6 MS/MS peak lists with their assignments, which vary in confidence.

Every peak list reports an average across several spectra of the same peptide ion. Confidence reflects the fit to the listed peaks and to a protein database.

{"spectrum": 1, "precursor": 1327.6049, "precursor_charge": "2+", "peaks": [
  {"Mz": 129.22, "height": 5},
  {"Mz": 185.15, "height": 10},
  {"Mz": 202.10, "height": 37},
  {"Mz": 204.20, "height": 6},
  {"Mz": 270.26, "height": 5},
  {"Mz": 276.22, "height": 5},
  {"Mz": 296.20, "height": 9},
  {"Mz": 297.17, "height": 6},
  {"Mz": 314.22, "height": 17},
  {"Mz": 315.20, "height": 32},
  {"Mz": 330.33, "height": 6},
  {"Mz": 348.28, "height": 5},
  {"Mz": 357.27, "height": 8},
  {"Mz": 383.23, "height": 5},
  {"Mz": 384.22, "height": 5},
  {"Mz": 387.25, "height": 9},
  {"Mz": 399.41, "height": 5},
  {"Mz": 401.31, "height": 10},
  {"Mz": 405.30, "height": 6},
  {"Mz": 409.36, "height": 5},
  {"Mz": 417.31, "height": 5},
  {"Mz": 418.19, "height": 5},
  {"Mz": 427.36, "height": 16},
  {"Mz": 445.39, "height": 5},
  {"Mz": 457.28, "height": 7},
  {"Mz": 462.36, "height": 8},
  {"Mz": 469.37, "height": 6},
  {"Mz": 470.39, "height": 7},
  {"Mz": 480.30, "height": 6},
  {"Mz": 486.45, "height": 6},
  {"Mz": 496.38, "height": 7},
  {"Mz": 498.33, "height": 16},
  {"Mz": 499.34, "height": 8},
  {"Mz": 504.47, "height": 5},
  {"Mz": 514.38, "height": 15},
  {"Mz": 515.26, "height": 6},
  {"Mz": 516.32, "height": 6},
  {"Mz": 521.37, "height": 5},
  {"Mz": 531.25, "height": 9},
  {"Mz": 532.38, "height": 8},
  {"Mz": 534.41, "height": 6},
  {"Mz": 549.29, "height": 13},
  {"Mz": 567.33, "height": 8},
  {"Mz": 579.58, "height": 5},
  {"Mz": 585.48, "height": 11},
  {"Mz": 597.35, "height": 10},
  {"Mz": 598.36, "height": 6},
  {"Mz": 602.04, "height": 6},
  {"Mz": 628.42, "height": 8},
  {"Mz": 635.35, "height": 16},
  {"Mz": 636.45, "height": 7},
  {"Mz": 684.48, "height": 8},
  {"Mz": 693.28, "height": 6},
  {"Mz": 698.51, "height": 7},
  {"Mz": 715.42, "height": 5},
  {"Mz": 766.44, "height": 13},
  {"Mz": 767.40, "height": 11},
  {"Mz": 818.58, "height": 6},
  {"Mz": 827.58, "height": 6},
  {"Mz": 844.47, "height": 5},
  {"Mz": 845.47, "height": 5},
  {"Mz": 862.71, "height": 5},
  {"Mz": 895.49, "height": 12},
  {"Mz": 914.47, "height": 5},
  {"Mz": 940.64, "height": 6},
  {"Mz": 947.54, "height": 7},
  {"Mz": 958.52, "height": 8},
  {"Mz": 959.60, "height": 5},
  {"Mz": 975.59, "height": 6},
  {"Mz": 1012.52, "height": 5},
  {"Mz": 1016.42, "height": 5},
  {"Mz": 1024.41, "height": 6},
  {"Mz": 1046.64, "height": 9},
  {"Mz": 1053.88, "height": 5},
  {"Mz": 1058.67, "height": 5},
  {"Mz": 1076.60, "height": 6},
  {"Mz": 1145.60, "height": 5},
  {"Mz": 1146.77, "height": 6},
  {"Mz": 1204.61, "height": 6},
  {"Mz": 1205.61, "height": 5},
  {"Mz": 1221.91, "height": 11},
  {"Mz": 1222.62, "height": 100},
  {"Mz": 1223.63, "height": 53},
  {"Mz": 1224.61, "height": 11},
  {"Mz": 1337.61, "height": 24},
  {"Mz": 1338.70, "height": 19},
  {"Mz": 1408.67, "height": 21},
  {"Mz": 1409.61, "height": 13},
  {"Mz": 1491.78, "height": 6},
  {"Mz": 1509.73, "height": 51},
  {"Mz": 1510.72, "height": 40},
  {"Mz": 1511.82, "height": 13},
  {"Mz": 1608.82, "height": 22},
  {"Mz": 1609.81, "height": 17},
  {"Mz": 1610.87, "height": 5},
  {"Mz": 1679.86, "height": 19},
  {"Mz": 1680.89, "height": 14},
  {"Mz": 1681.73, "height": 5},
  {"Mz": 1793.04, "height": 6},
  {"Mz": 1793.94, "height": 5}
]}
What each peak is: 276.22 y2, 405.30 y3, 534.41 y4, 635.35 y5, 766.44 y6, 895.49 y7, 1024.41 y8, 1222.62 y10, 1337.61 y11, 1408.67 y12, 1509.73 y13, 1608.82 y14, 1679.86 y15, 1793.04 y16, 202.10 b2, 315.20 b3, 462.36 b4, 549.29 b5, 975.59 b9, 1046.64 b10, 1145.60 b11, 129.22 y1-H2O, 387.25 y3-H2O, 516.32 y4-H2O, 1204.61 y10-H2O, 1491.78 y13-H2O, 185.15 b2-NH3, 445.39 b4-NH3, 531.25 b5-H2O, 628.42 b6-H2O, 715.42 b7-H2O, 844.47 b8-H2O, 845.47 b8-NH3, 958.52 b9-NH3, 521.37 a5, 947.54 a9, 636.45 y5 13C, 959.60 b9-NH3 13C, 1223.63 y10 13C, 1338.70 y11 13C, 1409.61 y12 13C, 1510.72 y13 13C, 1609.81 y14 13C, 1680.89 y15 13C, 1793.94 y16 13C
Rank 1: SNLFSPSELAVTADPTEEMTEEEK, probability 99%
Calculated mass: 2653.1953 Da
Bond coverage: 18 of 23

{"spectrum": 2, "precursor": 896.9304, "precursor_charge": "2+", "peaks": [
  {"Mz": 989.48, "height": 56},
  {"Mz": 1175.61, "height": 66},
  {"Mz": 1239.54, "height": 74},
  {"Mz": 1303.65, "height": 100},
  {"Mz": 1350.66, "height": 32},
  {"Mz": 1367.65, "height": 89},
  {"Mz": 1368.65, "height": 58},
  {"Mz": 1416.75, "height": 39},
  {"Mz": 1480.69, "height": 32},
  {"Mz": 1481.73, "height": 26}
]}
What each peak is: 1367.65 y11, 1480.69 y12, 1368.65 y11 13C, 1481.73 y12 13C
Rank 1: VNVIEGQDIYPM(+15.99)ENR, probability 60%

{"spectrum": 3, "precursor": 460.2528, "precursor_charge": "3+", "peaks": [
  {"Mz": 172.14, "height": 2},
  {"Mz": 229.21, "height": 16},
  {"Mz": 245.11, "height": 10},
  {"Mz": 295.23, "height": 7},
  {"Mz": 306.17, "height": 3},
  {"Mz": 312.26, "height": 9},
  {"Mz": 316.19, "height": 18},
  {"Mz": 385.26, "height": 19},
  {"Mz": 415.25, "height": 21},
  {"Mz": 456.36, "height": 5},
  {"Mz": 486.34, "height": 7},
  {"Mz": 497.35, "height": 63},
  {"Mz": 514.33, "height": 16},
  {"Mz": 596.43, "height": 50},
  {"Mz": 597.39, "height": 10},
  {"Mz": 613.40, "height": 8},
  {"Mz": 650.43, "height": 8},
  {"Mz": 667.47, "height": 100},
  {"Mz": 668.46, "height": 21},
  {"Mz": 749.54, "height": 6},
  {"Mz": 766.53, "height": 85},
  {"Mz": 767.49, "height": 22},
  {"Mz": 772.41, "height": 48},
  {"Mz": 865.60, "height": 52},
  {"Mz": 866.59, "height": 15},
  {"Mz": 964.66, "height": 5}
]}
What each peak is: 312.26 y2, 497.35 y4, 596.43 y5, 667.47 y6, 766.53 y7, 865.60 y8, 964.66 y9, 229.21 b2, 415.25 b4, 514.33 b5, 613.40 b6, 295.23 y2-NH3, 650.43 y6-NH3, 749.54 y7-NH3, 316.19 a3, 486.34 a5, 597.39 y5 13C, 668.46 y6 13C, 767.49 y7 13C, 866.59 y8 13C
Rank 1: VEDAVVVAVGQHR, probability 99%
Calculated mass: 1377.7365 Da
Bond coverage: 8 of 12

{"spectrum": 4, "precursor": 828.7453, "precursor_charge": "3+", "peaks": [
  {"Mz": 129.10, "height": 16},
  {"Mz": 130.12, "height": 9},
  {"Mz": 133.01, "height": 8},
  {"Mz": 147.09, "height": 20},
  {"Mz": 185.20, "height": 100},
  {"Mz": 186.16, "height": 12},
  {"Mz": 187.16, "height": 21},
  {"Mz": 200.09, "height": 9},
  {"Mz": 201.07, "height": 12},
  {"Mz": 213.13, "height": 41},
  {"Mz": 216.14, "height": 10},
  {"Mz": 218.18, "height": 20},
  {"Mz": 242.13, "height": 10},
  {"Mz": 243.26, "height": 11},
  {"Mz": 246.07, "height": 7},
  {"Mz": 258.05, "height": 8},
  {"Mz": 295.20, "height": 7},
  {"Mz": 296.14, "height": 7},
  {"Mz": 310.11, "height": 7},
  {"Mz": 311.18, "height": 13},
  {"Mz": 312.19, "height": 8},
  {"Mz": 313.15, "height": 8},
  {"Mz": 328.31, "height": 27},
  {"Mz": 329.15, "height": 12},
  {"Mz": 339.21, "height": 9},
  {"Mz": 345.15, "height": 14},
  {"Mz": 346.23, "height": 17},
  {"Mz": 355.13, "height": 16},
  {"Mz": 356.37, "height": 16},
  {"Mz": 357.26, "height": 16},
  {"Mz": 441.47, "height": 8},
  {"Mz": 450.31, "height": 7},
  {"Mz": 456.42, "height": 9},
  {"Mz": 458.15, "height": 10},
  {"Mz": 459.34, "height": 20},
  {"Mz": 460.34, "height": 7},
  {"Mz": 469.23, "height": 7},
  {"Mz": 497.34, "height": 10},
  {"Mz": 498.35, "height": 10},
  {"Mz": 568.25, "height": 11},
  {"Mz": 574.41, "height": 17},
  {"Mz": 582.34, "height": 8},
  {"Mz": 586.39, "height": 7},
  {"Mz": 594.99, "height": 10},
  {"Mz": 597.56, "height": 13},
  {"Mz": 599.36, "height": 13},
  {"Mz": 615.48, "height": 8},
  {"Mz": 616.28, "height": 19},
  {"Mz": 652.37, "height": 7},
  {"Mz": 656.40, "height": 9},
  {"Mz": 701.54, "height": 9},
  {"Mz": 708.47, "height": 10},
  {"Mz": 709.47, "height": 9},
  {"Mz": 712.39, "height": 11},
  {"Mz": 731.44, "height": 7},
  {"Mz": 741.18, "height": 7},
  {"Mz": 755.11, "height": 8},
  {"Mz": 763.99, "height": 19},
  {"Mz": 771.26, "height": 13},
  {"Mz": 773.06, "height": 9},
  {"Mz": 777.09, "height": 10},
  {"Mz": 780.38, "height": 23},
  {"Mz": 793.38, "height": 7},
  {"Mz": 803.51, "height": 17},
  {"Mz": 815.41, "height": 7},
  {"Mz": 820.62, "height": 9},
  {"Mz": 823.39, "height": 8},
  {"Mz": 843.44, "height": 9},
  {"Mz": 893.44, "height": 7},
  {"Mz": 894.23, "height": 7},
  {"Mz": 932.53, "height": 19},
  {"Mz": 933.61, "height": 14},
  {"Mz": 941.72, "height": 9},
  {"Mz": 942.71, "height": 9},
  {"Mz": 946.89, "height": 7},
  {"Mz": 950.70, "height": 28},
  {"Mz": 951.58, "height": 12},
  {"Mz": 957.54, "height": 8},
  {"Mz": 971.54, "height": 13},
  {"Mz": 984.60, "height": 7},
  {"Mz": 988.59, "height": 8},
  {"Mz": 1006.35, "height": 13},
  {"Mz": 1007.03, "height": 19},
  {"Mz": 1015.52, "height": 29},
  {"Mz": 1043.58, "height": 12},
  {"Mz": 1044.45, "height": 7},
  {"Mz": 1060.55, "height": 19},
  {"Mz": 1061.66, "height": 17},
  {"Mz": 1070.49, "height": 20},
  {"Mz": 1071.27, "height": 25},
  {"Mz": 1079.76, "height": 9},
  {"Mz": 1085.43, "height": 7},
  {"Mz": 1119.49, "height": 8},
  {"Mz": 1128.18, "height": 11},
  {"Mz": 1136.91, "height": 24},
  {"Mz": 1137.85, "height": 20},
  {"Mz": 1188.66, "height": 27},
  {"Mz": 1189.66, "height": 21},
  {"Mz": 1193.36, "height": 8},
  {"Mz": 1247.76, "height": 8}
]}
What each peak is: 147.09 y1, 218.18 y2, 346.23 y3, 459.34 y4, 574.41 y5, 803.51 y7, 932.53 y8, 1060.55 y9, 1188.66 y10, 594.99 y10^2, 708.47 y12^2, 893.44 y15^2, 950.70 y16^2, 1136.91 y19^2, 1193.36 y20^2, 213.13 b2, 456.42 b4, 777.09 b13^2, 185.20 a2, 328.31 b3 or y3-H2O, 460.34 y4 13C, 933.61 y8 13C, 1189.66 y10 13C
Rank 1: VLDQENELQNIKQENDDLQAK, probability 99%
Calculated mass: 2483.2140 Da
Bond coverage: 15 of 20

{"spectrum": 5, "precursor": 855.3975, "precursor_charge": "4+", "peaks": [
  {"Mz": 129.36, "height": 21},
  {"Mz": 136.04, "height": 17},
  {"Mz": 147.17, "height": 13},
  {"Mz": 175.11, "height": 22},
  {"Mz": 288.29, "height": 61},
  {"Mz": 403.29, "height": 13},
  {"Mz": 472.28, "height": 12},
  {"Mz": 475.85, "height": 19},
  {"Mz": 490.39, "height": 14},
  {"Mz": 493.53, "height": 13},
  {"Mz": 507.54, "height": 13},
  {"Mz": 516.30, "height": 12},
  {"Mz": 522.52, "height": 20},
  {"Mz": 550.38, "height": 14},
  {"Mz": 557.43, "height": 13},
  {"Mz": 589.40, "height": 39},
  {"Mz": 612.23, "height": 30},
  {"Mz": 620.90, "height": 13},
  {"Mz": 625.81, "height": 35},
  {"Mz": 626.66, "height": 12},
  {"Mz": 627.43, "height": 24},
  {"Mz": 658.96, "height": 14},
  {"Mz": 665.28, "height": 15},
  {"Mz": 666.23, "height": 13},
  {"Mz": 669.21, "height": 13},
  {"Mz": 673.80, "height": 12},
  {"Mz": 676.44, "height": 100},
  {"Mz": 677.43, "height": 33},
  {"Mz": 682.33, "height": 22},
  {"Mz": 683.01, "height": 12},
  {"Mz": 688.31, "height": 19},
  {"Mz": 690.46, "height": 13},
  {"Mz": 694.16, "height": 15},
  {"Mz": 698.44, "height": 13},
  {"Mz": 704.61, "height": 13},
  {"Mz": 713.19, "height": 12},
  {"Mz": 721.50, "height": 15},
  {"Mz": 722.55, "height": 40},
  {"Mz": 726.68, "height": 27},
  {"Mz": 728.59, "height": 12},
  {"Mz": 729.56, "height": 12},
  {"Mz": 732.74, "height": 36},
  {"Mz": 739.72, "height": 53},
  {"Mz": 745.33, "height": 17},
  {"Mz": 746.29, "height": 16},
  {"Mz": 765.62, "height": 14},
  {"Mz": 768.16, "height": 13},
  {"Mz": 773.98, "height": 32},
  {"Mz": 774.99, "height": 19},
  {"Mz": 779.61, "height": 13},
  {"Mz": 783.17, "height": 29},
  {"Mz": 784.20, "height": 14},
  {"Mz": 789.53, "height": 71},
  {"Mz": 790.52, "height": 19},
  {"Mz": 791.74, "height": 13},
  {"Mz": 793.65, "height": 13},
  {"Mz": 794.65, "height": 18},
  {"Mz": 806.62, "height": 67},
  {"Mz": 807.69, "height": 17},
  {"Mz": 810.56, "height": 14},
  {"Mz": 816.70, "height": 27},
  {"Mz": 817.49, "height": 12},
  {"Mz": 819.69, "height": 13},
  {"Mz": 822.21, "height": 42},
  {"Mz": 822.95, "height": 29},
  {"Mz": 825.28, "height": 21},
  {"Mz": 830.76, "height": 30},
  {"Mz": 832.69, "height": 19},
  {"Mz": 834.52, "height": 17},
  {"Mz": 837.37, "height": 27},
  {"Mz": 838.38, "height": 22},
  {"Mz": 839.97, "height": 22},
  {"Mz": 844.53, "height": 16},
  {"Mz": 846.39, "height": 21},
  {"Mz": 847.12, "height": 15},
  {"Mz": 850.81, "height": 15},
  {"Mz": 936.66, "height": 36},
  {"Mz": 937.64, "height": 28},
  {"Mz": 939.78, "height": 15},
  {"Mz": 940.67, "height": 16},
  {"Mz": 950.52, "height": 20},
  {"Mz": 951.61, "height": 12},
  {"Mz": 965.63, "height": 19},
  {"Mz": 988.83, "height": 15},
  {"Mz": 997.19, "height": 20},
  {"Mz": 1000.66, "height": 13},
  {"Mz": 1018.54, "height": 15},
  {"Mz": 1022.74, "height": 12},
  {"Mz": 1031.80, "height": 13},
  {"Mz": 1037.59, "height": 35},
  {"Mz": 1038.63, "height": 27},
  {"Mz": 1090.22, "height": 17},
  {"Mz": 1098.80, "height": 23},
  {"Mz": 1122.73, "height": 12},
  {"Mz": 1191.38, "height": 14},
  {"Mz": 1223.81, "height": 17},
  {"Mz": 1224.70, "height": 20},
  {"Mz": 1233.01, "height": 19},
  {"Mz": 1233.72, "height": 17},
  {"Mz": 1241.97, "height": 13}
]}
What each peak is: 175.11 y1, 288.29 y2, 403.29 y3, 589.40 y5, 676.44 y6, 789.53 y7, 936.66 y8, 1037.59 y9, 1223.81 y11, 490.39 b4, 627.43 b5, 698.44 b6, 950.52 b8, 475.85 b8^2, 557.43 b9^2, 625.81 b10^2, 839.97 b14^2, 940.67 b16^2, 1098.80 b19^2, 732.74 b19^3, 677.43 y6 13C, 790.52 y7 13C, 951.61 b8 13C, 1038.63 y9 13C
Rank 1: RVYAHAHDYHIN(+0.98)SISNNSDGETFISADDLR, probability 80%; alternatively RVYAHAHDYHINSISN(+0.98)NSDGETFISADDLR, probability 10%; alternatively RVYAHAHDYHINSISNN(+0.98)SDGETFISADDLR, probability 10%

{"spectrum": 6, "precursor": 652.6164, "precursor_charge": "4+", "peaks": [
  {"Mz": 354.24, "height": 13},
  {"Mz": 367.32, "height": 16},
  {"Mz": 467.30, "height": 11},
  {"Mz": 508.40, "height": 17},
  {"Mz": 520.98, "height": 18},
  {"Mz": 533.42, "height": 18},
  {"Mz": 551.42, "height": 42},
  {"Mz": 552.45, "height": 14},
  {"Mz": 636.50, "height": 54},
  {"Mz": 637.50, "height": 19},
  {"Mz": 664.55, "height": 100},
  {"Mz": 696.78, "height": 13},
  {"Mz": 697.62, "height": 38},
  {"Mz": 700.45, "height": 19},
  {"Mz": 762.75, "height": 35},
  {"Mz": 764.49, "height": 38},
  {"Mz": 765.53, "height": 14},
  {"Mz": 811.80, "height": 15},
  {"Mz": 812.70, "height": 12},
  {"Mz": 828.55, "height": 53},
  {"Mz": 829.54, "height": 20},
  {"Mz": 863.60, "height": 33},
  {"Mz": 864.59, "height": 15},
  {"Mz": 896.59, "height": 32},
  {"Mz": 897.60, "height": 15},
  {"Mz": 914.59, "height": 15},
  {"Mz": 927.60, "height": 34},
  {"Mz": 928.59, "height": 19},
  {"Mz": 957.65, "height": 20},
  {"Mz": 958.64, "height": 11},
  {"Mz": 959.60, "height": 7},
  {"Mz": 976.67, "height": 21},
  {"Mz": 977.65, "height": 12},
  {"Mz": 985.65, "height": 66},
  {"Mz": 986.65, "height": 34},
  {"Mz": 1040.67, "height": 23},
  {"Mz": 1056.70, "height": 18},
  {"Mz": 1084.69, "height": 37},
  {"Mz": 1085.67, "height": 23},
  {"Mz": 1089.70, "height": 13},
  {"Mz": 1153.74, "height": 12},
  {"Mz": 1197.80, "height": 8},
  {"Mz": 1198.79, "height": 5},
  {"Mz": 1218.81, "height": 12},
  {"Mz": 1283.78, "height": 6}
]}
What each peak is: 700.45 y5, 828.55 y6, 927.60 y7, 1040.67 y8, 520.98 y8^2, 1153.74 y9, 762.75 y12^2, 367.32 b3, 551.42 b5, 664.55 b6, 914.59 b8, 985.65 b9, 1084.69 b10, 1197.80 b11, 533.42 b5-H2O, 896.59 b8-H2O, 636.50 a6, 957.65 a9, 1056.70 a10, 552.45 b5 13C, 829.54 y6 13C, 928.59 y7 13C, 986.65 b9 13C, 1085.67 b10 13C, 1198.79 b11 13C
Rank 1: RPIPSIYSAVLQELLVQQHLM(+15.99)R, probability 99%
Calculated mass: 2606.4367 Da
Bond coverage: 12 of 21

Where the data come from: The sample was obtained from Zea mays. Fragment ions were generated by HCD. Fragment masses are of low resolution, good to about 0.5 m/z.